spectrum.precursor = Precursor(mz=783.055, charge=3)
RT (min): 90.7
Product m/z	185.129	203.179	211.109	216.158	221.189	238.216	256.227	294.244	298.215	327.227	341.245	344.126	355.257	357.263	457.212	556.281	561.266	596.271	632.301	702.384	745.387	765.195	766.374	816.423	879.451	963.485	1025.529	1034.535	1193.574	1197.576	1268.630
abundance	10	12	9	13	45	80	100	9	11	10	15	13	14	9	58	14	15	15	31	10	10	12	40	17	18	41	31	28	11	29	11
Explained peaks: 596.271 = y6, 766.374 = y8, 879.451 = y9, 1193.574 = y12, 344.126 = b3, 457.212 = b4, 556.281 = b5, 1268.630 = b11
First choice: C[+39.9949]SLLVLENELNAELGLSGASM[+15.9949]K (low)
Measured neutral mass: 2346.143 Da

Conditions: The specimen is from Homo sapiens. The sample: material: depleted plasma; treatment: adalimumab; clinical group: axial spondyloarthritis, non-responder. The proteins underwent trypsin digestion. Tandem mass spectra were obtained on Q Exactive HF.